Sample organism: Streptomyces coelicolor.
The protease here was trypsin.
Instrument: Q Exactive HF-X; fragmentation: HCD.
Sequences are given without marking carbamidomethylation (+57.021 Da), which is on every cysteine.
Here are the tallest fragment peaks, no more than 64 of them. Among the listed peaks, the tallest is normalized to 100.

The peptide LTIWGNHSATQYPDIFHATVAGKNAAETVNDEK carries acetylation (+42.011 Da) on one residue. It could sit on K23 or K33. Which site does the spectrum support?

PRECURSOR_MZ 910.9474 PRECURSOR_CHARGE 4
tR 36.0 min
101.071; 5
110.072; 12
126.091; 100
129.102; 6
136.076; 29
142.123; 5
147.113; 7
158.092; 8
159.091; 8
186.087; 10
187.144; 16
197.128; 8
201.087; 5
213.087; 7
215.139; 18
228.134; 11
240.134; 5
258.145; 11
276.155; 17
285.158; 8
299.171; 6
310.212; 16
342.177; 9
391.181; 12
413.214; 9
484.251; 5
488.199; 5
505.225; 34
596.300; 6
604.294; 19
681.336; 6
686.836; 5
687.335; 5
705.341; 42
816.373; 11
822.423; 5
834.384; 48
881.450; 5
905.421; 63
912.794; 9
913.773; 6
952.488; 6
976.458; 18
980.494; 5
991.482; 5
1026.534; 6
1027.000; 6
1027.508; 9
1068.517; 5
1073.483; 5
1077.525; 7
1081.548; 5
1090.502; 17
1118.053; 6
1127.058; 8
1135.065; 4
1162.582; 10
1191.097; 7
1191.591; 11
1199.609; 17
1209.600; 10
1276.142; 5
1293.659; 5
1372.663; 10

Compatible with y_6+ at 705.341, y_7+ at 834.384 and y_8+ at 905.421: K23. Not compatible: K33. So it is K23: LTIWGNHSATQYPDIFHATVAGK[Acetyl]NAAETVNDEK.

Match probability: 0.99
Annotated peaks: 101.071 (Q immonium), 110.072 (H immonium), 126.091 (K(ac)-NH3 immonium), 129.102 (y_1-H2O+), 136.076 (Y immonium), 147.113 (y_1+), 158.092 (internal-NA-CO), 159.091 (W immonium), 186.087 (internal-NA), 187.144 (a_2+), 197.128 (b_2-H2O+), 201.087 (internal-AE), 213.087 (internal-PD), 215.139 (b_2+), 228.134 (internal-GK[Acetyl]), 258.145 (y_2-H2O+), 276.155 (y_2+), 285.158 (internal-K[Acetyl]N), 299.171 (internal-AGK[Acetyl]), 310.212 (b_3-H2O+), 342.177 (internal-GK[Acetyl]N), 391.181 (y_3+), 413.214 (internal-AGK[Acetyl]N), 488.199 (y_4-NH3+), 505.225 (y_4+), 596.300 (b_11-H2O++), 604.294 (y_5+), 681.336 (internal-PDIFHA), 686.836 (b_12++), 687.335 (y_6-H2O+), 705.341 (y_6+), 816.373 (y_7-H2O+), 822.423 (b_7+), 834.384 (y_7+), 905.421 (y_8+), 912.794 (b_25+++), 976.458 (y_9+), 980.494 (b_9+), 991.482 (b_17++), 1027.000 (b_18++), 1027.508 (b_18++ M+1), 1068.517 (b_19-H2O++), 1073.483 (y_10-NH3+), 1077.525 (b_19++), 1081.548 (b_10+), 1090.502 (y_10+), 1118.053 (b_20-H2O++), 1127.058 (b_20++), 1135.065 (y_21++), 1162.582 (b_21++), 1191.097 (b_22++), 1191.591 (b_11-H2O+), 1209.600 (b_11+), 1276.142 (b_23++), 1372.663 (b_12+)